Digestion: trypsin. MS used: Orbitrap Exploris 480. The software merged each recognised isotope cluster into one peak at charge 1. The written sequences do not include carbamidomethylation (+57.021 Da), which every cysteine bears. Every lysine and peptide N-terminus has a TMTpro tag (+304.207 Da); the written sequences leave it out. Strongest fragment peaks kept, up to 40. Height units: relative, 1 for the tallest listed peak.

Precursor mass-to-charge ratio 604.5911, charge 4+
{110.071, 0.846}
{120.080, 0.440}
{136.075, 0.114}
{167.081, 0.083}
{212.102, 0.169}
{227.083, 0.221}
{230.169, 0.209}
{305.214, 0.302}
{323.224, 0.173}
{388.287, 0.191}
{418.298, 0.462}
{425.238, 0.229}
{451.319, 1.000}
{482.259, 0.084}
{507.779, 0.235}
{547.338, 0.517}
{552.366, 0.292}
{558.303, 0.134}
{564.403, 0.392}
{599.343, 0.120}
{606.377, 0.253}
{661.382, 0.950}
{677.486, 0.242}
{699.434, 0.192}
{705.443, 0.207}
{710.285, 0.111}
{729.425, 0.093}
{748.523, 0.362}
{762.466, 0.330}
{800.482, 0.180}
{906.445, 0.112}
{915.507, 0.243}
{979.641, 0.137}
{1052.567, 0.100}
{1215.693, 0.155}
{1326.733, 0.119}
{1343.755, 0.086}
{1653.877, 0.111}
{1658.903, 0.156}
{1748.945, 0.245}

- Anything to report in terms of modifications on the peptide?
  No, there is none to report.

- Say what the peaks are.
  110.071 -> imm(H), 212.102 -> NP internal, 305.214 -> whole tag, 418.298 -> b_1, 451.319 -> y_1, 547.338 -> b_2, 564.403 -> y_2, 599.343 -> y_8-H2O²⁺, 661.382 -> b_3, 677.486 -> y_3, 748.523 -> y_4, 1215.693 -> y_8, 1326.733 -> y_9-NH3, 1343.755 -> y_9

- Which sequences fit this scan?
  IENPNSLQDQSHALLK, probability 99%

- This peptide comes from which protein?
  Ankyrin 2 (Ank2, F1M5N3), residues 3558 to 3573; it is shared, with other genes numbering 1.

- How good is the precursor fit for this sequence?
  Error in ppm: -2.6 (calculated m/z 604.5926).

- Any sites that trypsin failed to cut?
  The peptide contains none.

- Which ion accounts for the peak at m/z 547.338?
  That peak, m/z 547.338, is b_2: the first 2 residues (IE), charge 1+.